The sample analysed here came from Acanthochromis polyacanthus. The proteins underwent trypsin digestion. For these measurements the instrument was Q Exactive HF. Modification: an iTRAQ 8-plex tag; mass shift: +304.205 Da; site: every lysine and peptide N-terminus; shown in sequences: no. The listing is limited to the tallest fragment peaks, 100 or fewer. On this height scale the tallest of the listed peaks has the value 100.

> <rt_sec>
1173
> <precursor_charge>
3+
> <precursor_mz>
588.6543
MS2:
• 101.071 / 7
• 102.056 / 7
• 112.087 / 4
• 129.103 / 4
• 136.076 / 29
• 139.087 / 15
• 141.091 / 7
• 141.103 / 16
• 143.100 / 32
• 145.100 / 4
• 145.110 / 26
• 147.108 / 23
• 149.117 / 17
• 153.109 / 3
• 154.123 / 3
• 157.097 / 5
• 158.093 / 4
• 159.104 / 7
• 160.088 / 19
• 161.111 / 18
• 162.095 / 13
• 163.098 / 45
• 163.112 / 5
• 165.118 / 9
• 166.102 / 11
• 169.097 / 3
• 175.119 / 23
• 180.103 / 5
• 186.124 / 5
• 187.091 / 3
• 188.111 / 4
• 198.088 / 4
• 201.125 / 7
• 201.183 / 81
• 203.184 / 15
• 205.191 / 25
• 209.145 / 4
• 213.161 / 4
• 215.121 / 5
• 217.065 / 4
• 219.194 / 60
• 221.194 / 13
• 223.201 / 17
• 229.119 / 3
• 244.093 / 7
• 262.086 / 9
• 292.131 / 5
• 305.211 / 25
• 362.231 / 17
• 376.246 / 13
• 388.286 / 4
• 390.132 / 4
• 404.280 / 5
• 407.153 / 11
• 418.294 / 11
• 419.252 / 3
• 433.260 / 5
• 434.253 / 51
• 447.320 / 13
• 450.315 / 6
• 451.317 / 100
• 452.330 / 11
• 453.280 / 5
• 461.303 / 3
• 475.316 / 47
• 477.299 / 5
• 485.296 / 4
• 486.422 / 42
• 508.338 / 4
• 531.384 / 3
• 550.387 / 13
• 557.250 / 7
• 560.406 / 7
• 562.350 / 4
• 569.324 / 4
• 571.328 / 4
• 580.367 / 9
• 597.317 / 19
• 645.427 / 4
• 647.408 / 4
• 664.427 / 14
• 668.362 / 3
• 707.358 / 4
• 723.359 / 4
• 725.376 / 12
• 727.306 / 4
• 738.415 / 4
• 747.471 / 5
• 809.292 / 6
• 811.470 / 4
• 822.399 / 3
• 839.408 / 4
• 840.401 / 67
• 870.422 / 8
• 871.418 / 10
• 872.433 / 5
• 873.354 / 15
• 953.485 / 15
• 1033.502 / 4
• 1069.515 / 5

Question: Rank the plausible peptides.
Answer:
1) EYQDLM[Oxidation]NVK (very high, 99%)

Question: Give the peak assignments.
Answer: 101.071 Imm-Q, 102.056 Imm-E, 136.076 Imm-Y, 305.211 tag ion, 407.153 internal YQD, 434.253 b1, 451.317 y1, 550.387 y2, 569.324 a2, 597.317 b2, 647.408 y3-17, 664.427 y3, 707.358 b3-18, 725.376 b3, 811.470 y4, 822.399 b4-18, 840.401 b4, 953.485 b5

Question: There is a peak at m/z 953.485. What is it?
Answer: The peak at m/z 953.485 is b5: the first 5 residues (EYQDL), charge 1+.